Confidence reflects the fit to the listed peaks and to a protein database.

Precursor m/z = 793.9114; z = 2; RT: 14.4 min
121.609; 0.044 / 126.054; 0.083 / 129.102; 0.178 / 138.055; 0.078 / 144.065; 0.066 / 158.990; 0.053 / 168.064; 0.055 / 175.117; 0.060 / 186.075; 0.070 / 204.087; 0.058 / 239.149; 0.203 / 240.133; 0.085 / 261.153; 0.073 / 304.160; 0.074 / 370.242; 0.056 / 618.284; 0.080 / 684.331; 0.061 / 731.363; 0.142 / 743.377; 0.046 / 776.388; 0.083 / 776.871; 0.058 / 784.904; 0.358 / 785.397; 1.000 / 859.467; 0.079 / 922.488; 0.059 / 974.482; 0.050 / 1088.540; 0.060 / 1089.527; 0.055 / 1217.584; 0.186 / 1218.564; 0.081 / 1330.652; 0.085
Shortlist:
1. QKIENDKINAEER, 99%
Modifications: none
Molecular formula: C65H111N21O25
Precursor mass error: +1.4 ppm
Cleavages seen: 9 of 12
Organism: Nasonia vitripennis
Precursor neutral mass: 1585.808 Da
Residues whose order the peaks leave open: Q1-K2, N9-E11
Identified fragments: 785.40 = precursor-17^2; 784.90 = precursor-18^2; 239.15 = b2-18; 1217.58 = y10; 731.36 = y6; 240.13 = b2-17; 1330.65 = y11; 618.28 = y5; 859.47 = y7; 304.16 = y2; 175.12 = y1; 1088.54 = y9; 370.24 = b3; 974.48 = y8

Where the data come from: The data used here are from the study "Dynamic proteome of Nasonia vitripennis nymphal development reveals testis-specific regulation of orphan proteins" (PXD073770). Sample species: Nasonia vitripennis. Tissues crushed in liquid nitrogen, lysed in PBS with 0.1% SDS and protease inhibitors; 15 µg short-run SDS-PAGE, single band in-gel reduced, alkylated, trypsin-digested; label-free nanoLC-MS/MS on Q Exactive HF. Cleavage enzyme: trypsin. Acquired on Q Exactive HF.